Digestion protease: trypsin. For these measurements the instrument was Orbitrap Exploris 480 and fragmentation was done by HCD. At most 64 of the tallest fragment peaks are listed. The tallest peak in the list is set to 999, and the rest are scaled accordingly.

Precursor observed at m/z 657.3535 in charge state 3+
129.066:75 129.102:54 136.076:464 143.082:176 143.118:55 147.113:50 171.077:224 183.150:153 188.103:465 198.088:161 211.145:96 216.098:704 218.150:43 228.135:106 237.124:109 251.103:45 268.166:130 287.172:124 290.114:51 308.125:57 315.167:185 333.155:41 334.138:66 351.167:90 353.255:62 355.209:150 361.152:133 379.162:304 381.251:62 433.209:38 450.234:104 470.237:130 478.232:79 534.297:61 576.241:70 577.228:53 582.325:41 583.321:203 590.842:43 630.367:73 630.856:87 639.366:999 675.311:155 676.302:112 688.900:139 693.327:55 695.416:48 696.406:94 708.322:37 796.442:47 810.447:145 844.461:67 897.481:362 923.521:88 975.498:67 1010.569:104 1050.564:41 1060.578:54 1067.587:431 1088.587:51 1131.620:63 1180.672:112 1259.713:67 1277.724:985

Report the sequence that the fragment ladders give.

A neutral mass of 1969.039 Da follows from the precursor at m/z 657.3535 with charge 3+.

y ladder as read from the C-terminus, with water plus a proton (19.018) as the base:
y1 147.113: +128.095 = K
y2 218.150: +71.037 = A
y3 355.209: +137.059 = H
y4 470.237: +115.028 = D
y5 583.321: +113.084 = L/I
y6 696.406: +113.085 = L/I
y7 810.447: +114.041 = N
y8 897.481: +87.034 = S
y9 1010.569: +113.088 = L/I
y10 1067.587: +57.018 = G
y11 1180.672: +113.085 = L/I
y12 1277.724: +97.052 = P
Difference between MH+ and the last y ion: 692.32 = residues left unassigned

b series (read from the N-terminus; start 1.007, a proton):
b2 216.098: +215.091 = a gap that fits N + T, or Q + S (order open)
b3 379.162: +163.064 = Y
b 693.327: +314.165 = a gap that fits K + W (order open)

Together the steps give (215.091 Da)Y(314.165 Da)PLGLSNLLDHAK, with each open stretch written as its mass. Read L as L or I.

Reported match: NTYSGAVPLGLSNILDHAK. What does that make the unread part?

215.091 Da is NT, whose residues add up to 215.091.
314.165 Da is SGAV, whose residues add up to 314.159.
Total: 1969.027 Da calculated, 1969.039 Da from the precursor.

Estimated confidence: 99%
Assignments: 129.066 [int GA], 129.102 [y1-H2O], 136.076 [imm(Y)], 147.113 [y1], 183.150 [int PL-CO], 188.103 [a2], 198.088 [b2-H2O], 211.145 [int PL], 216.098 [b2], 218.150 [y2], 228.135 [int NI], 251.103 [int YS], 268.166 [int AVP], 290.114 [int YSG-H2O], 308.125 [int YSG], 315.167 [int LSN], 351.167 [a3], 355.209 [y3], 361.152 [b3-H2O], 379.162 [b3], 381.251 [int AVPL], 470.237 [y4], 534.297 [y10++], 576.241 [b6-H2O], 577.228 [b6-NH3], 582.325 [y11-NH3++], 583.321 [y5], 590.842 [y11++], 630.856 [y12-NH3++], 639.366 [y12++], 675.311 [b7-H2O], 676.302 [b7-NH3], 688.900 [y13++], 693.327 [b7], 696.406 [y6], 796.442 [y16++], 810.447 [y7], 897.481 [y8], 1010.569 [y9], 1050.564 [y10-NH3], 1067.587 [y10], 1180.672 [y11], 1259.713 [y12-H2O], 1277.724 [y12]